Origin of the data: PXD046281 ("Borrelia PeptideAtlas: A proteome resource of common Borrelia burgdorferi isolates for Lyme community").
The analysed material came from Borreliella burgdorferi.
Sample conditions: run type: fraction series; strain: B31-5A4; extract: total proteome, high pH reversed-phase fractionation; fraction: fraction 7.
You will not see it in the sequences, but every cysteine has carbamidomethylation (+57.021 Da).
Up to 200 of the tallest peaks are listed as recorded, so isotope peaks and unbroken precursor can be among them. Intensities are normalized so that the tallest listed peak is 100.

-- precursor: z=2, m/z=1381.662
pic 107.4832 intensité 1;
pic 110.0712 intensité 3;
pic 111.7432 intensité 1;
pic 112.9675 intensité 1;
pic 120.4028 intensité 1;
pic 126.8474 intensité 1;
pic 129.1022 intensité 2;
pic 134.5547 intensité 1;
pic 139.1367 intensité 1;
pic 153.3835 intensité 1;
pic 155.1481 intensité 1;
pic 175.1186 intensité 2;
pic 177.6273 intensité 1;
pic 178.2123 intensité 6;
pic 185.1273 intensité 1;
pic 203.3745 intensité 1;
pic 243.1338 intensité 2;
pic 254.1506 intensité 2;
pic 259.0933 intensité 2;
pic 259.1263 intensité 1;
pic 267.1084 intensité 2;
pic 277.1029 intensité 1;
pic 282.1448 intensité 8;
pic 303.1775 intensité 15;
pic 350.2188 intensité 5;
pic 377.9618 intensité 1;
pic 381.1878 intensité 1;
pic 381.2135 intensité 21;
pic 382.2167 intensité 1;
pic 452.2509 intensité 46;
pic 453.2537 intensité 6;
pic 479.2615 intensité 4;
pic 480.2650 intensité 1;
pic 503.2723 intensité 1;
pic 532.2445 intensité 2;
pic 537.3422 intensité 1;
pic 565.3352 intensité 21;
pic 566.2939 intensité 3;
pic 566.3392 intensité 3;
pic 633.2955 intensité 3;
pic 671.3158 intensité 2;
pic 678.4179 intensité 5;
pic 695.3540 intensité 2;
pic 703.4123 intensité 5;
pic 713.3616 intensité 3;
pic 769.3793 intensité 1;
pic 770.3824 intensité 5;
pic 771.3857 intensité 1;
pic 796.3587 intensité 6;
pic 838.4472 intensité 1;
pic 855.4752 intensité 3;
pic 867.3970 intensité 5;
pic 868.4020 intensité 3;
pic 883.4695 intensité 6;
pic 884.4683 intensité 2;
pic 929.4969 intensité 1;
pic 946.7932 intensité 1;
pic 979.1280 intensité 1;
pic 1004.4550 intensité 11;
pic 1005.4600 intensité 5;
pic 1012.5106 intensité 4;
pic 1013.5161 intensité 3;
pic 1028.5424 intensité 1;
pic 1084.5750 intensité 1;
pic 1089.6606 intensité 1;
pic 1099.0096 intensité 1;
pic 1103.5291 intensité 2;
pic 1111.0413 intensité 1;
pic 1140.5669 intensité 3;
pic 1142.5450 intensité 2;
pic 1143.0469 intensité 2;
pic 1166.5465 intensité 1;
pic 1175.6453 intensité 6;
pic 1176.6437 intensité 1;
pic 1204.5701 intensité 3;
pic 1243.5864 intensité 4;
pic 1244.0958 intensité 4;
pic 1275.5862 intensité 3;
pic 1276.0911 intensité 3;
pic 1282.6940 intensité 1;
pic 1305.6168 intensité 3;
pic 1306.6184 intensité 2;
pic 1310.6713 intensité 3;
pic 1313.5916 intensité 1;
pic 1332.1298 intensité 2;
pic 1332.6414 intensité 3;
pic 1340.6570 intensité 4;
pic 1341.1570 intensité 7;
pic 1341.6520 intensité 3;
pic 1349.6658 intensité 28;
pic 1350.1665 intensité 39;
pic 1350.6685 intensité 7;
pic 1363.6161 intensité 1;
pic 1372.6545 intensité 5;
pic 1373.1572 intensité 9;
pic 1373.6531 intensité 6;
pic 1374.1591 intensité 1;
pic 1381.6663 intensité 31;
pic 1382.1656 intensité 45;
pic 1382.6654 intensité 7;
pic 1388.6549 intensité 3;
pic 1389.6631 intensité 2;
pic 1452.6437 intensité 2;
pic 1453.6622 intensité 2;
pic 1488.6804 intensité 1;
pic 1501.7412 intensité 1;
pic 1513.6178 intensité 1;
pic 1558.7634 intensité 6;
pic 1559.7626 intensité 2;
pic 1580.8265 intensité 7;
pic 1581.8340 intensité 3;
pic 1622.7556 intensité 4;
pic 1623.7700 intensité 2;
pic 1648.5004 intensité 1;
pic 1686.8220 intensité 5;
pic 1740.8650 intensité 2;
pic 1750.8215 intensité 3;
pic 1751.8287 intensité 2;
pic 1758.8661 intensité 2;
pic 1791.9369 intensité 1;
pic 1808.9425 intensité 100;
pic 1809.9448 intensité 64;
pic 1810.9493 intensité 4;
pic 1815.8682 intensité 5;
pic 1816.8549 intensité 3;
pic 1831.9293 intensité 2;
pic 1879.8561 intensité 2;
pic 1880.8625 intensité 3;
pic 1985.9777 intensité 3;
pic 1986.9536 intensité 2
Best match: VLHESFGIEQGLM(+15.99)TTVHAYTNDQR
Estimated probability: 99%
Elemental formula: C119H184N34O40S | Matched intensity: 50% | Backbone bonds with an ion: 21 of 23 | Observed mass: 2761.309 Da
Fragment ions:
110.0712  imm. H
175.1186  y_1
303.1775  y_2
350.2188  b_3
479.2615  b_4
480.2650  b_4 iso1
532.2445  y_4
566.2939  b_5
633.2955  y_5
695.3540  b_6-H2O
713.3616  b_6
770.3824  b_7
771.3857  b_7 iso1
796.3587  y_6
855.4752  a_8
867.3970  y_7
868.4020  y_7 iso1
883.4695  b_8
884.4683  b_8 iso1
1004.4550  y_8
1005.4600  y_8 iso1
1012.5106  b_9
1013.5161  b_9 iso1
1103.5291  y_9
1140.5669  b_10
1142.5450  y_20(2+)
1143.0469  y_20(2+) iso1
1204.5701  y_10
1243.5864  y_22-CH4SO(2+)
1244.0958  y_22-CH4SO(2+) iso1
1275.5862  y_22(2+)
1276.0911  y_22(2+) iso1
1282.6940  a_12
1305.6168  y_11
1306.6184  y_11 iso1
1310.6713  b_12
1332.1298  y_23(2+)
1332.6414  y_23(2+) iso1
1349.6658  prec-CH4SO(2+)
1350.1665  prec-CH4SO(2+) iso1
1350.6685  prec-CH4SO(2+) iso2
1372.6545  prec-H2O(2+)
1373.1572  prec-H2O(2+) iso1
1373.6531  prec-H2O(2+) iso2
1374.1591  prec-H2O(2+) iso3
1381.6663  prec(2+)
1382.1656  prec(2+) iso1
1382.6654  prec(2+) iso2
1388.6549  y_12-CH4SO
1389.6631  y_12-CH4SO iso1
1452.6437  y_12
1453.6622  y_12 iso1
1501.7412  y_13-CH4SO
1558.7634  b_14
1559.7626  b_14 iso1
1622.7556  y_14
1623.7700  y_14 iso1
1686.8220  y_15-CH4SO
1740.8650  b_16-H2O
1750.8215  y_15
1751.8287  y_15 iso1
1758.8661  b_16
1815.8682  y_16-CH4SO
1816.8549  y_16-CH4SO iso1
1831.9293  b_17-CH4SO
1879.8561  y_16
1880.8625  y_16 iso1
1985.9777  y_18-CH4SO
1986.9536  y_18-CH4SO iso1